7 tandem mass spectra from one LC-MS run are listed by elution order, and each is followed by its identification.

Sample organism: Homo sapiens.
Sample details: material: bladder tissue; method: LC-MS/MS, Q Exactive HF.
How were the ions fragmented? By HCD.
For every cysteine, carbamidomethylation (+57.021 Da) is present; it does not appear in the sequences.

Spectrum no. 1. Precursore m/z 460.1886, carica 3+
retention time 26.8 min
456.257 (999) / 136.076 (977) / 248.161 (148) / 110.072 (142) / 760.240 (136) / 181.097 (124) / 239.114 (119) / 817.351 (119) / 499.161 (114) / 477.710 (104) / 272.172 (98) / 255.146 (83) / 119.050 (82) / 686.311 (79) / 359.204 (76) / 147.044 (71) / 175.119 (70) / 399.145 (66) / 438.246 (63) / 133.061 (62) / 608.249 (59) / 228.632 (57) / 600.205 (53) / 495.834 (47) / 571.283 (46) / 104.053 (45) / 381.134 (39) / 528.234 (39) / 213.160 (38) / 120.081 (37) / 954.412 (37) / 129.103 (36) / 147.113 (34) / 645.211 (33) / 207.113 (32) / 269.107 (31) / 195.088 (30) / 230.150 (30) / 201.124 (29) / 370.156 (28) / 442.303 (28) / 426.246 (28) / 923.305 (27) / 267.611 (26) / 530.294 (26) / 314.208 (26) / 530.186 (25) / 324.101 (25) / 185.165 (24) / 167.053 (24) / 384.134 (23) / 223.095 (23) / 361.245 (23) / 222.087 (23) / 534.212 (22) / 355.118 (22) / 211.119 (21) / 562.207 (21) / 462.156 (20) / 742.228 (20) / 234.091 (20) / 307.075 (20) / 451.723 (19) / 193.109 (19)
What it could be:
1. YCTHMDDPSPR	very high, 99%
Fragment assignments:
456.26	y4
136.08	immonium Y
110.07	immonium H
239.11	internal-TH
817.35	y7
499.16	internal-HMDD
477.71	y8++
272.17	y2
255.15	y2-NH3
686.31	y6
359.20	y3
175.12	y1
399.15	internal-CTH
438.25	y4-H2O
608.25	y10++
228.63	y4++
571.28	y5
104.05	immonium M
381.13	internal-CTH-H2O
528.23	y9++
954.41	y8
269.11	internal-HM
370.16	internal-THM
923.31	b7
530.19	internal-CTHM
324.10	b2
384.13	internal-HMD
534.21	a4
211.12	internal-TH-CO
562.21	b4
462.16	b7++

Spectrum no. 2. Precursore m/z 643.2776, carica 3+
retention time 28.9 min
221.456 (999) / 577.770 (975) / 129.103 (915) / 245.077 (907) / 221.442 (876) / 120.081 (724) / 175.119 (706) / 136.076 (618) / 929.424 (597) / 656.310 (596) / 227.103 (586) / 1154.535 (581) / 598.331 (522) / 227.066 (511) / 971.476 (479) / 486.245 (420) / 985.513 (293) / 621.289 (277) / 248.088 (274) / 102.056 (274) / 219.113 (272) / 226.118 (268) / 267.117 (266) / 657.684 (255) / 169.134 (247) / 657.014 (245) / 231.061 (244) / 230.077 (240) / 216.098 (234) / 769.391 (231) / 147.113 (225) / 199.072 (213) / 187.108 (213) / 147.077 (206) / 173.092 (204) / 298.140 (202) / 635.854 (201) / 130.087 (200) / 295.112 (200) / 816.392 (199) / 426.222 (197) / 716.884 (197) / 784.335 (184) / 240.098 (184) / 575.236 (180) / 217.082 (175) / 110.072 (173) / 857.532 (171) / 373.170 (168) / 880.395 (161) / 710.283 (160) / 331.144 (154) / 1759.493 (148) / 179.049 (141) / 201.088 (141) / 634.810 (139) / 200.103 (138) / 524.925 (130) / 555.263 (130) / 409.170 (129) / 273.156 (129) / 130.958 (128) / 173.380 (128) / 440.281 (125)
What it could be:
1. EDVNDNSPQCITEHNR	very high, 99%
Fragment assignments:
577.77	y9++
245.08	b2
175.12	y1
929.42	y7
656.31	y5
1154.54	y9
227.07	b2-H2O
621.29	y10++
102.06	a1
769.39	y6
426.22	y3
784.34	y13-NH3++
217.08	a2
110.07	immonium H
555.26	y4

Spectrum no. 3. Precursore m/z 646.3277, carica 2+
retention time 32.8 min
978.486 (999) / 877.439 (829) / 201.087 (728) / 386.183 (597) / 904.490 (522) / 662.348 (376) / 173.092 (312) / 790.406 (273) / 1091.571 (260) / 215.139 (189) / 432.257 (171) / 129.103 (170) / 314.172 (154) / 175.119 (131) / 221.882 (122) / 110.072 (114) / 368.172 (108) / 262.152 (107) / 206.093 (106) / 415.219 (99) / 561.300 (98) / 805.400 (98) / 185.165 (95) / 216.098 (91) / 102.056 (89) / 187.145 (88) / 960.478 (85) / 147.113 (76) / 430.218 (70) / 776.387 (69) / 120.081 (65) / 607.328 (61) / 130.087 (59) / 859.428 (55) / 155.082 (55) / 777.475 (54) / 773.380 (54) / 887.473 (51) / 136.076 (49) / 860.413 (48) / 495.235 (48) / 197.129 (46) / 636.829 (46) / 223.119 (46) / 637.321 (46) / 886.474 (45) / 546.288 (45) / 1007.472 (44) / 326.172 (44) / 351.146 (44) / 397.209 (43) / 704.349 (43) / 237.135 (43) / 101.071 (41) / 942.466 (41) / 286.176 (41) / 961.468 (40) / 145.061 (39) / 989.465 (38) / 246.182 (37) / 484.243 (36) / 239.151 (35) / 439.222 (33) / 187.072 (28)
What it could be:
1. AEITSQTEGLSR	very high, 99%
Fragment assignments:
978.49	y9
877.44	y8
201.09	b2
662.35	y6
173.09	a2
790.41	y7
1091.57	y10
215.14	internal-IT
432.26	y4
314.17	b3
175.12	y1
262.15	y2
415.22	b4
561.30	y5
216.10	internal-SQ
102.06	immonium E
187.15	internal-IT-CO
960.48	y9-H2O
430.22	y8-H2O++
859.43	y8-H2O
773.38	y7-NH3
197.13	internal-IT-H2O
637.32	parent-H2O++
546.29	y10++
397.21	b4-H2O
101.07	immonium Q
286.18	a3
961.47	y9-NH3
484.24	b5-H2O
439.22	y8++
187.07	internal-EG

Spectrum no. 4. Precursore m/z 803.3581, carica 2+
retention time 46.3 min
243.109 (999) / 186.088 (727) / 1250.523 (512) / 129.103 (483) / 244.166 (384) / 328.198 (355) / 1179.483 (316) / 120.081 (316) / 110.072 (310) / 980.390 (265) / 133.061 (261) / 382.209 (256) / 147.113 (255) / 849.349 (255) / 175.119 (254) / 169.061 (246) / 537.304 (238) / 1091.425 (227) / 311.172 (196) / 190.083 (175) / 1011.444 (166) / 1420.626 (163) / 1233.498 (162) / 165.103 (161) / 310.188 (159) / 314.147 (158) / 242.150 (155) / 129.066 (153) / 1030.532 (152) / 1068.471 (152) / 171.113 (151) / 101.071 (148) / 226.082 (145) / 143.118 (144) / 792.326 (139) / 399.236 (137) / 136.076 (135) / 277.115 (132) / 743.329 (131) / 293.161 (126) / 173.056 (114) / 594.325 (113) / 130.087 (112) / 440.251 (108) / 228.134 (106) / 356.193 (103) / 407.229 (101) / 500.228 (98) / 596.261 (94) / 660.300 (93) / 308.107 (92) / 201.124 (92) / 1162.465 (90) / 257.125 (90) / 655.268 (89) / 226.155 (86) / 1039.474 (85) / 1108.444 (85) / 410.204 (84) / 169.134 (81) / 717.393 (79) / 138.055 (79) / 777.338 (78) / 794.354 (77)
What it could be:
1. GQGIAAQMGHFSGSSGN	very high, 99%
Fragment assignments:
243.11	b3
186.09	b2
1250.52	y13
328.20	a4
1179.48	y12
120.08	immonium F
110.07	immonium H
980.39	y10
133.06	y1
849.35	y9
169.06	b2-NH3
1091.43	y11-NH3
190.08	y2
1420.63	y15
1233.50	y13-NH3
242.15	internal-GIA
171.11	internal-GI
101.07	immonium Q
226.08	b3-NH3
143.12	internal-GI-CO
792.33	y8
277.12	y3
173.06	y2-NH3
356.19	b4
1162.47	y12-NH3
655.27	y7
1108.44	y11
410.20	b5-NH3
794.35	parent-H2O++

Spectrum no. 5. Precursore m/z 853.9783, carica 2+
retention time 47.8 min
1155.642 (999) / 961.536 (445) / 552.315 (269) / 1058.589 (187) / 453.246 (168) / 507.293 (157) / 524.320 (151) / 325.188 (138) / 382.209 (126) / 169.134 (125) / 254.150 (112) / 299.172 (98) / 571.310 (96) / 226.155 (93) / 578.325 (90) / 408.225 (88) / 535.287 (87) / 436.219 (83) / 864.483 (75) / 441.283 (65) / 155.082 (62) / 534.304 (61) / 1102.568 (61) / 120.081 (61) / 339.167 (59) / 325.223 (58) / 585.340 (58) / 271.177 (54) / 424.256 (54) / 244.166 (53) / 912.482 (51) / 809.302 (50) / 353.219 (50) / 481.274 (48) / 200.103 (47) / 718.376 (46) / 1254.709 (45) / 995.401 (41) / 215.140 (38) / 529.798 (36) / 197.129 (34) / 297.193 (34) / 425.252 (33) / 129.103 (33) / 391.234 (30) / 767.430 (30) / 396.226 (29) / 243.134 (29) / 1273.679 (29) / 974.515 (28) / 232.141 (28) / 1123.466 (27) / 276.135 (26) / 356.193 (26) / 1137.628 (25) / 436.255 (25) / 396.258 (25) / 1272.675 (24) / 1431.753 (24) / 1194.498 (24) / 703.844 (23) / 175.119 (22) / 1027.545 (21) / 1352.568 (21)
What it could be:
1. GPVQAVPPPPPVPTEPK	very high, 99%
Fragment assignments:
1155.64	y11
961.54	y9
552.32	b6
1058.59	y10
453.25	b5
524.32	a6
325.19	internal-PVQ
382.21	b4
169.13	internal-PV-CO
254.15	b3
299.17	internal-VQA
571.31	y5
226.16	a3
578.33	y11++
535.29	b6-NH3
436.22	b5-NH3
864.48	y8
155.08	b2
534.30	b6-H2O
585.34	internal-PPPPPV
244.17	y2
481.27	y9++
200.10	internal-QA
1254.71	y12
529.80	y10++
197.13	internal-PV
425.25	a5
129.10	y1-H2O
391.23	internal-VPPP
767.43	y7
396.23	internal-PVQA
1137.63	y11-H2O

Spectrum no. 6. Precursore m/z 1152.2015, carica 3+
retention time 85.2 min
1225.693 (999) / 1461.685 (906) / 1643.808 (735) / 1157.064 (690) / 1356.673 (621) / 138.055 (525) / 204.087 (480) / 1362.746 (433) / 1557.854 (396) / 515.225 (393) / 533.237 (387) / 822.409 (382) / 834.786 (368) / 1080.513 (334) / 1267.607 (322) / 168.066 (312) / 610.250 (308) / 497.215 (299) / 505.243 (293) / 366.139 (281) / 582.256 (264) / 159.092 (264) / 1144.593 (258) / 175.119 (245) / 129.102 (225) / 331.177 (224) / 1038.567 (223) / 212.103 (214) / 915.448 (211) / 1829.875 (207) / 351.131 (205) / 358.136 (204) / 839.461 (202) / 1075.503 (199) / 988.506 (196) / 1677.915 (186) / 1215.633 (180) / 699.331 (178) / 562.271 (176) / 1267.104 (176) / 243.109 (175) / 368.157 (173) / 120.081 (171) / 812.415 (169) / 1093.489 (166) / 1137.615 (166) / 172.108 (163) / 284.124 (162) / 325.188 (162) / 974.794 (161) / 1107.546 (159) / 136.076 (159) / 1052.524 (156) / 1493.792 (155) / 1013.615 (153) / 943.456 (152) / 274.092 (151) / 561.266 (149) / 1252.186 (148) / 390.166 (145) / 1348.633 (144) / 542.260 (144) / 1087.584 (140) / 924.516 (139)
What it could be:
1. SSGPGFPEYGYPADTVWPAMEQVSSRPTSPEK	high, 90%
Fragment assignments:
1461.69	y26++
1643.81	y15
1157.06	y21++
515.23	b6-H2O
533.24	b6
822.41	y15++
1267.61	y23++ M+1
610.25	internal-PEYGY
505.24	a6
159.09	immonium W
129.10	y1-H2O
212.10	internal-GPG
915.45	y16++
1829.88	y16
988.51	y9
1215.63	y11
1267.10	y23++
368.16	b5-H2O
120.08	immonium F
284.12	internal-PAD
136.08	immonium Y
390.17	internal-PEY
1348.63	y24++
1087.58	y10

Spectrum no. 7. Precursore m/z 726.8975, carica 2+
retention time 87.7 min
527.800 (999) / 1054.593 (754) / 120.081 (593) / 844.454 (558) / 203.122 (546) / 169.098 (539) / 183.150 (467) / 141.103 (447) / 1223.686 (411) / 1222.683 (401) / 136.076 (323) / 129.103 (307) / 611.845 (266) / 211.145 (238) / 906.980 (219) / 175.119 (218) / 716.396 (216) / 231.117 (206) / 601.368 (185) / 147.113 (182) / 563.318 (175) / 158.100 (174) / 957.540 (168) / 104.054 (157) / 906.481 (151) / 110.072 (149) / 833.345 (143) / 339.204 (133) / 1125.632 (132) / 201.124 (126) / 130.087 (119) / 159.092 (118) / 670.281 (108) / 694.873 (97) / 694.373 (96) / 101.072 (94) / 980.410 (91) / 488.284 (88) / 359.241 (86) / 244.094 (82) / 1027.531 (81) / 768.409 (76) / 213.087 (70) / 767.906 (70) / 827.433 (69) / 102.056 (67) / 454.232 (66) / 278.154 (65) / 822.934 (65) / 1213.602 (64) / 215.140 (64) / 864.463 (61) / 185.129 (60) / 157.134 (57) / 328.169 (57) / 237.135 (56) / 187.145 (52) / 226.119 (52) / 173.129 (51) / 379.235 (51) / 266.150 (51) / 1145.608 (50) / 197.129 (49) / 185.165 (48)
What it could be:
1. MVPAPIQDLEALR	very high, 99%
Fragment assignments:
527.80	y9++
1054.59	y9
844.45	y7
203.12	a2
169.10	internal-PA
183.15	internal-PI-CO
141.10	internal-PA-CO
1223.69	y11 M+1
1222.68	y11
611.85	y11++
211.15	internal-PI
175.12	y1
716.40	y6
231.12	b2
601.37	y5
563.32	y10++
957.54	y8
104.05	immonium M
339.20	internal-PIQ
1125.63	y10
101.07	immonium Q
488.28	y4
359.24	y3
244.09	internal-QD
827.43	y7-NH3
102.06	immonium E
454.23	internal-PIQD
185.13	internal-AL
157.13	internal-AL-CO
328.17	b3
379.24	internal-PAPI
266.15	internal-PAP
197.13	internal-VP